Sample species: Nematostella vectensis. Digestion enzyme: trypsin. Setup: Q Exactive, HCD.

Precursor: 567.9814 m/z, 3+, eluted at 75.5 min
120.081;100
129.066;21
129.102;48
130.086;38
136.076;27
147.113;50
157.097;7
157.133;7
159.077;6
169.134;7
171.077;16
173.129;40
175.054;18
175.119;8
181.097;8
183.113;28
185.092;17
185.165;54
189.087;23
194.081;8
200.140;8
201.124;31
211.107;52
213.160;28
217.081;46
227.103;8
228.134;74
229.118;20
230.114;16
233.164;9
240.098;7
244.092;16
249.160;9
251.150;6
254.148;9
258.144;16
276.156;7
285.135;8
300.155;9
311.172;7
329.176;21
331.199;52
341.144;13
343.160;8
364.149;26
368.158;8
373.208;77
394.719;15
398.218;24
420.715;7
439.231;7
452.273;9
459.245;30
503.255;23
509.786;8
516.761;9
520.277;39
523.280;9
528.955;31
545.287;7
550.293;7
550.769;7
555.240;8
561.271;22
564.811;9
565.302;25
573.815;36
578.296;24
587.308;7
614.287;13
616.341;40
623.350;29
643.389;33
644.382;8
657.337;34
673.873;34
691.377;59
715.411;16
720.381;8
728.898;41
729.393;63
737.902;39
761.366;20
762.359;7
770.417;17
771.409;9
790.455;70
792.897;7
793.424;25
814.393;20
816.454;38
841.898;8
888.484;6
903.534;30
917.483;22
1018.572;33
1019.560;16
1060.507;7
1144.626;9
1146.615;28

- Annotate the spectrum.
  y1 +K at 147.113 | y3 +PS at 331.199 | y6 +GRV at 643.389 | y7 +F at 790.455 | y8 +I at 903.534 | y8^2 at 452.273 | y9 +D at 1018.572 | y9^2 at 509.786 | y10 +Q at 1146.615 | y10^2 at 573.815 | y11^2 +V at 623.350 | y12^2 +T at 673.873 | y13^2 +Q at 737.902 | b2 +VQ at 228.134 | y1-H2O at 129.102 | y1-NH3 at 130.086 | y3-H2O^2 at 157.097 | y10-H2O^2 at 564.811 | y10-NH3^2 at 565.302 | y13-H2O^2 at 728.898 | y13-NH3^2 at 729.393 | y14-NH3^2 at 793.424 | b2-NH3 at 211.107 | b4-H2O at 439.231 | a2 at 200.140 | internal VQD at 343.160 | Imm-F at 120.081

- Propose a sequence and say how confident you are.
  VQQTVQDIFGRVPSK
Certainty: high
Probably co-isolated: TEHPLLPVTVINGGQK/3 at m/z 568.32, with b3 at 368.158 | y5 at 503.255 | b5 at 578.296 | y6 at 616.341 | b6 at 691.377 | y7 at 715.411 | y8 at 816.454